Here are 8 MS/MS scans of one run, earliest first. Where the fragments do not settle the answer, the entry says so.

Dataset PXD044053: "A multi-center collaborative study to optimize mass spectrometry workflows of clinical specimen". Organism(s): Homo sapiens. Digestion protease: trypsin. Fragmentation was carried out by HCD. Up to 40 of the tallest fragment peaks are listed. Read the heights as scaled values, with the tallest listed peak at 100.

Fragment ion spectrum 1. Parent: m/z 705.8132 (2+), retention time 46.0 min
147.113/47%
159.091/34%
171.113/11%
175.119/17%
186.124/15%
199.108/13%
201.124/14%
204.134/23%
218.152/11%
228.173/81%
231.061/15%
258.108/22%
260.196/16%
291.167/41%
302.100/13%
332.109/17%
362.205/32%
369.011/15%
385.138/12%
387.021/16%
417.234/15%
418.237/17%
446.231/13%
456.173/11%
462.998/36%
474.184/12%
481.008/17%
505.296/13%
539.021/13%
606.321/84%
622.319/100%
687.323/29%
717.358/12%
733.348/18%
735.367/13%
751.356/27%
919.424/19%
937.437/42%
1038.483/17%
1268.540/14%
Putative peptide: AADDTW(ox)EPFASGK (60%) / AADDTWEP(ox)FASGK (15%)
Positional isomers that this scan does not fully resolve.
Peak assignments (first sequence): y6 (606.321), y1 (147.113), y8 (937.437), y3 (291.167), W immonium (159.091), y4 (362.205), y2 (204.134), b3 (258.108), y8-18 (919.424), y9 (1038.483), int(DDT) (332.109), y2-18 (186.124), int(DD) (231.061), y11 (1268.540), y7 (735.367), int(ADD) (302.100), b5 (474.184), y7-18 (717.358), b5-18 (456.173)

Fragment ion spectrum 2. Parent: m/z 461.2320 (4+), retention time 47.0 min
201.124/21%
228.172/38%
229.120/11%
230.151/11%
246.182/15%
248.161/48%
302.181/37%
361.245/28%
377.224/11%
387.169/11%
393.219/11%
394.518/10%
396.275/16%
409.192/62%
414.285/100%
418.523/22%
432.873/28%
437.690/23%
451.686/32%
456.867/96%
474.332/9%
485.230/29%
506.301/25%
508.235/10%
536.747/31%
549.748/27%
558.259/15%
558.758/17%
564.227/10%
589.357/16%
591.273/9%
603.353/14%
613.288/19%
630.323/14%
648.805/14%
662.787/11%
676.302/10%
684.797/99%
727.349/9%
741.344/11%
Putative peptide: LQHLENELTHDIITK with a calcium ion in place of two protons (+37.947 Da); the site is not settled (90%)
Taxon: Homo sapiens
Peak assignments: b11(2+) (684.797), b11(3+) (456.867), y2 (248.161), b7(2+) (451.686), y3 (361.245), b9-18(2+) (549.748), b10(3+) (418.523), int(DI-28) (201.124), b9(2+) (558.758), y5 (589.357), int(DI) (229.120), b12(2+) (741.344), y2-18 (230.151), b6(2+) (387.169), b8(2+) (508.235), y4 (474.332)

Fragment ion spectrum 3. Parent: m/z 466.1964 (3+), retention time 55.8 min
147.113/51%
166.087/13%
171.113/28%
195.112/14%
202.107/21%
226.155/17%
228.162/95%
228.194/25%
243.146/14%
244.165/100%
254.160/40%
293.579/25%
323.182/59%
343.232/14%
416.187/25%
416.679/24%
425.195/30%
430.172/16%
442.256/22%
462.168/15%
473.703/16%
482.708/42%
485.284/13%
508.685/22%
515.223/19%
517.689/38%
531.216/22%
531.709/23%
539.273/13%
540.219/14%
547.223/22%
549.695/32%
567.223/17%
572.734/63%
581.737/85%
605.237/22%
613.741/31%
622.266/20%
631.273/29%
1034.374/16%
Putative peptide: AVM(ox)DDFAAFVEK plus a calcium ion in place of two protons (+37.947 Da), site not determined (90%)
Taxon: Homo sapiens
Peak assignments: y10-64(2+) (581.737), y1 (147.113), y8(2+) (482.708), y10(2+) (613.741), y7(2+) (425.195), y5 (631.273), b2 (171.113), y7-18(2+) (416.187), y7-17(2+) (416.679), y9-17(2+) (531.709), y9-18(2+) (531.216), y8-18(2+) (473.703), y9(2+) (540.219)

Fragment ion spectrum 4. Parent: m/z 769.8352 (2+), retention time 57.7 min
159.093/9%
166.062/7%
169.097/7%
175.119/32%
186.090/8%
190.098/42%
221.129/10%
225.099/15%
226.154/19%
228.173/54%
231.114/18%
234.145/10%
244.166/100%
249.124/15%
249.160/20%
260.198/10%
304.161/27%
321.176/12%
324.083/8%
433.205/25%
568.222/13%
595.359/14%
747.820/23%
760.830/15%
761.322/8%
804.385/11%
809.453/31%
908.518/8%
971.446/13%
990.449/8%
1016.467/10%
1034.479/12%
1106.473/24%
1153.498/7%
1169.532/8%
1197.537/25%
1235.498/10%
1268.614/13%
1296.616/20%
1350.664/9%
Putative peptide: TSLEDFYLDEER with a sodium ion in place of a proton (+21.982 Da) (unlocalised) (40%)
Peak assignments: y1 (175.119), y2 (304.161), y3 (433.205), b9 (1106.473), precursor-18(2+) (760.830), y7 (971.446), b5 (568.222), b10 (1235.498), precursor-17(2+) (761.322)

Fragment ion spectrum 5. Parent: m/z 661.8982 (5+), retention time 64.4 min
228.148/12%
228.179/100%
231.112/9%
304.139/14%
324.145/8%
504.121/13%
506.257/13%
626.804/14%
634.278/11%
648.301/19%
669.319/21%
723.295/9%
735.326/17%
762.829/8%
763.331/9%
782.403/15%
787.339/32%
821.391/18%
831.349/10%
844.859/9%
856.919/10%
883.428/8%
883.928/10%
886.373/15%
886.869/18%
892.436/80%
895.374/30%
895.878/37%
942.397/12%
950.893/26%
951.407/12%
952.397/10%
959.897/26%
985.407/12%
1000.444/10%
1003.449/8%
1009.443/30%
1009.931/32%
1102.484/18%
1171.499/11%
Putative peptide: SPHWGSTYSVSVVETDYDQYALLYSQGSK and a calcium ion in place of two protons (+37.947 Da), position not fixed by the fragments (40%)
Peak assignments: y15(2+) 13C (895.878), y13(2+) (787.339), y15(2+) (895.374), y17(2+) (1009.443), y16(2+) (959.897), y16-18(2+) (950.893), y6 (669.319), b10 (1102.484), y15-17(2+) (886.869), b7-18 (735.326), y7 (782.403), y15-18(2+) (886.373), b3-18 (304.139), y5 (506.257), y16-17(2+) (951.407), b9-18 (985.407), b11-18 (1171.499), b6-18 (634.278), y17-18(2+) (1000.444), y14(2+) (844.859), int(HW) (324.145)

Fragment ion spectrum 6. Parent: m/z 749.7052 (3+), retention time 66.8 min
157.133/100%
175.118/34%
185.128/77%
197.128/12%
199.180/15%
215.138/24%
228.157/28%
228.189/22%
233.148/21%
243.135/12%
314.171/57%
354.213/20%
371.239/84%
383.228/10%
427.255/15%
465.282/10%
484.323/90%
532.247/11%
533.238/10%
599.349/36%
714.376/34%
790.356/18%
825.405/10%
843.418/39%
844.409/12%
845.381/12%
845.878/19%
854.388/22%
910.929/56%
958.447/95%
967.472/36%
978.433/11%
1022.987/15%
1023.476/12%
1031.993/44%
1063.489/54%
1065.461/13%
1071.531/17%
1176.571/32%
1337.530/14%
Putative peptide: ALEILQEEDLIDEDDIPVR and a sodium ion in place of a proton (+21.982 Da), position not fixed by the fragments (90%)
Peak assignments: a2 (157.133), y8 (958.447), y4 (484.323), y3 (371.239), b2 (185.128), b3 (314.171), y15(2+) (910.929), b9 (1063.489), y17(2+) (1031.993), y7 (843.418), y5 (599.349), y16(2+) (967.472), y6 (714.376), y1 (175.118), b10 (1176.571), int(LE-28) (215.138), y14(2+) (854.388), y3-17 (354.213), y14-17(2+) (845.878), y13(2+) (790.356), y9 (1071.531), b4 (427.255), y17-18(2+) (1022.987), int(LE) (243.135), int(PV) (197.128), y14-18(2+) (845.381), y17-17(2+) (1023.476), y7-18 (825.405)

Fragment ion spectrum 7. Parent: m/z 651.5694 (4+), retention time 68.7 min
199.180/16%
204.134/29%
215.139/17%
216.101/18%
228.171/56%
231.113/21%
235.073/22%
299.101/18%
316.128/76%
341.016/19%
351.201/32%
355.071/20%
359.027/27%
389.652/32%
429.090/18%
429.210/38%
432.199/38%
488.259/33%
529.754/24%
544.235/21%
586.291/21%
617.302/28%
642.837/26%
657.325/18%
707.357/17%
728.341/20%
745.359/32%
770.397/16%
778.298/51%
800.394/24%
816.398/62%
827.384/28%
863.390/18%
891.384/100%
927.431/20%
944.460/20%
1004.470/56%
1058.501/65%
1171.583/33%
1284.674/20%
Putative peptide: SM(ox)GGK(cam)EDLIWELLNQAQEHFGK (60%) / SM(ox)GGKE(cam)DLIWELLNQAQEHFGK (5%) / SM(ox)GGKED(cam)LIWELLNQAQEHFGK (5%)
Positional isomers that this scan does not fully resolve.
Peak assignments (first sequence): b8 (891.384), int(WE) (316.128), y9 (1058.501), y7 (816.398), b9 (1004.470), b7 (778.298), int(IWE) (429.210), y4 (488.259), y10 (1171.583), y3 (351.201), y6 (745.359), b7(2+) (389.652), y2 (204.134), y5 (617.302), b8-64 (827.384), y11(2+) (642.837), y13(2+) (800.394), y9(2+) (529.754), b2 (235.073), y10(2+) (586.291), y6-17 (728.341), y8 (944.460), y11 (1284.674), y8-17 (927.431), a8 (863.390), y12(2+) (707.357)

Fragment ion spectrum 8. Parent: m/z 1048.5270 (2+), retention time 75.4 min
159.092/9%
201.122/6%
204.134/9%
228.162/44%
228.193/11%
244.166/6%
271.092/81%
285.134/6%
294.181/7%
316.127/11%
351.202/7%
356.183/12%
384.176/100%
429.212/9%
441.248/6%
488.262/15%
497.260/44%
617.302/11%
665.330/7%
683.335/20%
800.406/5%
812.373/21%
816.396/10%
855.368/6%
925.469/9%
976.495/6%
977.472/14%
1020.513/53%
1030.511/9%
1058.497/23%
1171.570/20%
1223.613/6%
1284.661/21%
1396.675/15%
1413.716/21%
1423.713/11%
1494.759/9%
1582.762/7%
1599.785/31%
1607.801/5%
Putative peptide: (+26)-EDLIWELLNQAQEHFGK (90%)
Mods: an acetaldehyde adduct on the N-terminus | Theoretical neutral mass: 2095.0375 Da | Share of listed intensity explained: 73% | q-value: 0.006 | Taxon: Homo sapiens
Peak assignments: b3 (384.176), b2 (271.092), b4 (497.260), y13 (1599.785), y9 (1058.497), y11 (1284.661), y12 (1413.716), b6 (812.373), b5 (683.335), y10 (1171.570), y12-17 (1396.675), y4 (488.262), a3 (356.183), y5 (617.302), int(WE) (316.127), y7 (816.396), b7 (925.469), y2 (204.134), int(IWE) (429.212), W immonium (159.092), y13-17 (1582.762), y3 (351.202), b5-18 (665.330), int(HF) (285.134), y13(2+) (800.406)